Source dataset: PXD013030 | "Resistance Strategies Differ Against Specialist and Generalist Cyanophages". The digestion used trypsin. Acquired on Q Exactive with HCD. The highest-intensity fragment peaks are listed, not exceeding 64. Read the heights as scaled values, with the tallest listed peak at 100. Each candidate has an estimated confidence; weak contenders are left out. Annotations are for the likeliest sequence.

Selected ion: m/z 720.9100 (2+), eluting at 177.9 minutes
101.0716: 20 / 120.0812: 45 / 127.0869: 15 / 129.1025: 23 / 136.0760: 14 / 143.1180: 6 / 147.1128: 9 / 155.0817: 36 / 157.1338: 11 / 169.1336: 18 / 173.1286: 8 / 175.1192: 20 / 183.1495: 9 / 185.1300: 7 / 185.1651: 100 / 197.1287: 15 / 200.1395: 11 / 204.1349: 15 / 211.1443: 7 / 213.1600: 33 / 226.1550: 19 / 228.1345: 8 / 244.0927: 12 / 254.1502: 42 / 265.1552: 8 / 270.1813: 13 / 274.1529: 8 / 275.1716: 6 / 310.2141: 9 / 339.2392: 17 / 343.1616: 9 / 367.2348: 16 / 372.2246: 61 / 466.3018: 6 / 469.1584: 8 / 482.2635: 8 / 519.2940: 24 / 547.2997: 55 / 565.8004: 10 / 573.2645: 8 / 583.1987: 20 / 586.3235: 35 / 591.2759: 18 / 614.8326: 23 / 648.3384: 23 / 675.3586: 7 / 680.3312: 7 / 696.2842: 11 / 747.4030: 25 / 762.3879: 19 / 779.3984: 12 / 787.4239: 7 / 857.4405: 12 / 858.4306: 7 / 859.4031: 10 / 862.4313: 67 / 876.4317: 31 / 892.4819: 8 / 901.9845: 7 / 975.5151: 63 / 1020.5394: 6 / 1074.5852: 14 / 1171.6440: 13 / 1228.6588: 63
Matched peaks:
147.1128: y1 +K
204.1349: y2 +G
275.1716: y3 +A
372.2246: y4 +P
519.2940: y5 +F
648.3384: y6 +E
747.4030: y7 +V
862.4313: y8 +D
975.5151: y9 +L
1074.5852: y10 +V
1171.6440: y11 +P
586.3235: y11²⁺
1228.6588: y12 +G
614.8326: y12²⁺
213.1600: b2 +VI
270.1813: b3 +G
367.2348: b4 +P
466.3018: b5 +V
129.1025: y1-H2O
185.1651: a2
339.2392: a4
127.0869: internal-GP-CO
155.0817: internal-GP
169.1336: internal-PV-CO
197.1287: internal-PV
254.1502: internal-GPV
310.2141: internal-PVL
120.0812: imm(F)
Top hit: VIGPVLDVEFPAGK
Conf.: confident, 99%
Alternative assignments: nothing close
Chemical formula: C68H109N15O19
Explained intensity: 65%
Bond coverage: 12 of 13
Termini: one end was not made by the enzyme
Order not fixed by the main ion series: V1-I2